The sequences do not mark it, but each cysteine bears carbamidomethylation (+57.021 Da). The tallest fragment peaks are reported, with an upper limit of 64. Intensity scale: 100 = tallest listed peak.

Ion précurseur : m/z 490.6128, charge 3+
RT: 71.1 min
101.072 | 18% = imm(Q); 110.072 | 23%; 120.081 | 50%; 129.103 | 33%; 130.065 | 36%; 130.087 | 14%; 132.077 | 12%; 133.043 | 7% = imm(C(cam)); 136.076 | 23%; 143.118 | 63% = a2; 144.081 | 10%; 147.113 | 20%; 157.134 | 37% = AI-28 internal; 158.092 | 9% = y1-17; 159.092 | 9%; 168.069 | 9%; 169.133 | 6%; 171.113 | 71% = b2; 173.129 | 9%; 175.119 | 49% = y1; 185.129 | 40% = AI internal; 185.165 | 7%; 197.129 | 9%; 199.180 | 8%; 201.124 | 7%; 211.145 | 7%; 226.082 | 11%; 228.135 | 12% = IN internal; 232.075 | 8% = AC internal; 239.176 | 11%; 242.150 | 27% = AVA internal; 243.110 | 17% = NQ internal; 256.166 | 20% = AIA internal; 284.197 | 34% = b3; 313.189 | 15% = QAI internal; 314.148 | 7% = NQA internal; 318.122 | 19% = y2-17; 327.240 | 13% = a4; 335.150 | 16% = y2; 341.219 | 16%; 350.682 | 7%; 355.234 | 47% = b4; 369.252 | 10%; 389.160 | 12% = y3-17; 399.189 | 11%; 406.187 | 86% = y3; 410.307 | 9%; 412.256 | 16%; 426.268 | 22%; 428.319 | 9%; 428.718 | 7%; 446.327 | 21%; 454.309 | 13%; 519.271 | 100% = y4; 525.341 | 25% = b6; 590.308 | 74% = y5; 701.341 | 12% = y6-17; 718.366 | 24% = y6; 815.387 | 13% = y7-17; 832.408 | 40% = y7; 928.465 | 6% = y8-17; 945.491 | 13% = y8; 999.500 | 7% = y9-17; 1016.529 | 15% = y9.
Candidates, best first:
1. VAIAVAINQAIACR (high)
Formula: C63H112N20O18S
Calculated monoisotopic mass: 1468.8184 Da
Precursor error: -1.3 ppm
Backbone bonds with an ion: 12 of 13
Protein match: Urocanate hydratase (UROC1, Q96N76)
Residues: 520-533

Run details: Organism of origin: Homo sapiens. Experimental condition: material: liver tissue; method: LC-MS/MS, Q Exactive HF. Proteins were subjected to digestion with trypsin. Precursors were fragmented using HCD.